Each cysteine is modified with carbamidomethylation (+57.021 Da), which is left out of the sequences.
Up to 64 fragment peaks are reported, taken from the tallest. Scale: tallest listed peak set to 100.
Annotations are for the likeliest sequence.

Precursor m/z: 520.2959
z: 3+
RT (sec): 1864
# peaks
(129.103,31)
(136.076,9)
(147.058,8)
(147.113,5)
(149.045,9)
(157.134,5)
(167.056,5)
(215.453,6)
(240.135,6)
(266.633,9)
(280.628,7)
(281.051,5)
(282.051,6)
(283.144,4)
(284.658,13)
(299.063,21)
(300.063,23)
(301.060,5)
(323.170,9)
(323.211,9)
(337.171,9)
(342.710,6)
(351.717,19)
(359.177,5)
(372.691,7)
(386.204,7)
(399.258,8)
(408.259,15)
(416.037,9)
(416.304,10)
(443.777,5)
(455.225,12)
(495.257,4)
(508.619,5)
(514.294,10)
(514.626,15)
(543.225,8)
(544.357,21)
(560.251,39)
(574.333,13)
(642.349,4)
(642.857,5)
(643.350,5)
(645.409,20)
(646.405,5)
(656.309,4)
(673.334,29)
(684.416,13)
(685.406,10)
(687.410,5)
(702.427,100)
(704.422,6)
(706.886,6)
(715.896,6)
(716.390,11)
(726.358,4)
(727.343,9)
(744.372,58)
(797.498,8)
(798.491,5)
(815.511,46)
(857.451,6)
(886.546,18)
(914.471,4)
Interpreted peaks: 129.103 (y1-H2O), 147.113 (y1), 280.628 (b4++), 323.211 (y5++), 337.171 (b5++), 342.710 (y6-H2O++), 351.717 (y6++), 372.691 (b6++), 399.258 (y7-H2O++), 408.259 (y7++), 416.304 (y3), 443.777 (y8++), 514.294 (prec-H2O+++), 514.626 (prec-NH3+++), 543.225 (b4-NH3), 544.357 (y4), 560.251 (b4), 645.409 (y5), 656.309 (b5-NH3), 673.334 (b5), 684.416 (y6-H2O), 685.406 (y6-NH3), 702.427 (y6), 706.886 (b12++), 726.358 (b6-H2O), 727.343 (b6-NH3), 744.372 (b6), 797.498 (y7-H2O), 798.491 (y7-NH3), 815.511 (y7), 857.451 (b7), 886.546 (y8), 914.471 (b8)
Putative peptide: K(+14.02)EQCLALGTQLRK (strong, 90%); KE(+14.02)QCLALGTQLRK (very weak, 5%)
Too few site-determining ions to place the modification firmly.
Modifications: methylation on K1
Explained intensity: 70%
Bonds covered: 8 of 12
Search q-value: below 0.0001
From protein: Photosystem I reaction center subunit II (psaD, D1J785)
Position in protein: 63-75
Taxon: Ectocarpus siliculosus
Order taken from the database: K1-C4, L11-R12

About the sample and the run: The biological material was derived from Ectocarpus siliculosus. Experimental condition: strain: Ec32; material: histones from isolated nuclei; extract: acid-extracted histones, SDS-PAGE gel band, protease digest. The peptides result from digestion with trypsin. Instrument used: Q Exactive HF-X. Fragmentation used: HCD.